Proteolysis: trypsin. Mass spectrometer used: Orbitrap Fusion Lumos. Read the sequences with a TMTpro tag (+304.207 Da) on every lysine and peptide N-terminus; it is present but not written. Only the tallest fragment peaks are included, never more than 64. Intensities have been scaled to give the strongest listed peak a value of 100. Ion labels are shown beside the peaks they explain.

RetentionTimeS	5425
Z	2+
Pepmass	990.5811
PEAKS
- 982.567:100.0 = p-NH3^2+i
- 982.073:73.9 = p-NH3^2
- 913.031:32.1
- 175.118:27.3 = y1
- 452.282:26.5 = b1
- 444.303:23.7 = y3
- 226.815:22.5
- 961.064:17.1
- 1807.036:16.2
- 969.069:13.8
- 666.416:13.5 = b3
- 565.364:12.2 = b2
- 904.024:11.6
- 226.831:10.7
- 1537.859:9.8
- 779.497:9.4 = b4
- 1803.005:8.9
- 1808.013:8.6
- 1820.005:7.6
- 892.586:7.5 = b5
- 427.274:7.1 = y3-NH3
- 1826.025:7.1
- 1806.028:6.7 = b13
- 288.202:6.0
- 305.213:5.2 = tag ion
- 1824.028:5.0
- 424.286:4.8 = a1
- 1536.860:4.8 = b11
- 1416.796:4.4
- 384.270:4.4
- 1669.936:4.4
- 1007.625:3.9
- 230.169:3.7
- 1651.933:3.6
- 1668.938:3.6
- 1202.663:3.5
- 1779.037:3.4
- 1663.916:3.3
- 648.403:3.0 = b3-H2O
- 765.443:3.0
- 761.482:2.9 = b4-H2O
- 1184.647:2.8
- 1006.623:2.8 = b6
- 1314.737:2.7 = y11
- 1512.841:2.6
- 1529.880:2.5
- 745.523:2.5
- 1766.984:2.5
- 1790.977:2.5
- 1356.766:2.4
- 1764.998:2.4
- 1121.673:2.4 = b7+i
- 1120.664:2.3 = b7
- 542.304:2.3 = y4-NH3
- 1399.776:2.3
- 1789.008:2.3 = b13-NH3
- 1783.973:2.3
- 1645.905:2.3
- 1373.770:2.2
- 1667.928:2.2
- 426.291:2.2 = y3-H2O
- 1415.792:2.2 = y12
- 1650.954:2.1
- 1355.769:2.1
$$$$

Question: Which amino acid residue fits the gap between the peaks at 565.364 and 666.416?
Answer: The residue matching the gap of 101.052 is threonine (T), residue mass 101.048.

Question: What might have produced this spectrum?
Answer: FITIINNTLSDIRR, 99%

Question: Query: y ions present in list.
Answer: y1, y3, y11 and y12.

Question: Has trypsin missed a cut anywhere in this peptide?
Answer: missed=1; after R13.

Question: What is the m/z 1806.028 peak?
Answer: That's b13 at m/z 1806.028, in other words the first 13 residues (FITIINNTLSDIR), charge 1+.

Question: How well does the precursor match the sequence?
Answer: Calculation gives m/z 990.5817, hence an error of -0.6 ppm.